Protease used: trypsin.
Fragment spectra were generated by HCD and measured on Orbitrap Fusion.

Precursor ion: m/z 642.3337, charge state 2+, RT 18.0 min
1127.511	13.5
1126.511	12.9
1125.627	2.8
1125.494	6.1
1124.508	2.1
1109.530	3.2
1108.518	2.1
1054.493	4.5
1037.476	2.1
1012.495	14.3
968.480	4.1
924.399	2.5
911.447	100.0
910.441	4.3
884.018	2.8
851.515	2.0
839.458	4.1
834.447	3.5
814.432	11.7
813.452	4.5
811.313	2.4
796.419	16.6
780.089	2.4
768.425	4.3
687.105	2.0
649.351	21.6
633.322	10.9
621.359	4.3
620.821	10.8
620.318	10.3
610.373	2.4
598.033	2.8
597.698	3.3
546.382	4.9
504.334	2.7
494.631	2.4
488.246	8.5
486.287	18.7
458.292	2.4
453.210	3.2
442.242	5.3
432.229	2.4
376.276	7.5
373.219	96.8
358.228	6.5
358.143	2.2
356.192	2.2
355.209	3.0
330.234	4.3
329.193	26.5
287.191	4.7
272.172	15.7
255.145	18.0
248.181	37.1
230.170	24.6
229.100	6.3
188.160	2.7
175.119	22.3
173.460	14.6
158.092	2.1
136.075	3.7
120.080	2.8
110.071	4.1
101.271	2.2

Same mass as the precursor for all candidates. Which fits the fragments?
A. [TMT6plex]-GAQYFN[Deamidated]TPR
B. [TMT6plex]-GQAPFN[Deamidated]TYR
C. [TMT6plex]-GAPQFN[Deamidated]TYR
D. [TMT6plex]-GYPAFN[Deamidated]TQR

A fits best. Series b and y, matched ions: 11 for A, 4 for B, 4 for C and 3 for D.

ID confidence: very high
Ion assignments: 175.119 [y1], 272.172 [y2], 373.219 [y3], 488.246 [y4], 287.191 [b1], 358.228 [b2], 486.287 [b3], 649.351 [b4], 796.419 [b5], 911.447 [b6], 1012.495 [b7], 158.092 [y1-17], 255.145 [y2-17], 355.209 [y3-18], 356.192 [y3-17], 330.234 [a2], 458.292 [a3], 621.359 [a4], 768.425 [a5], 633.322 [precursor-18^2], 120.080 [immonium F], 136.075 [immonium Y], 230.170 [tag ion]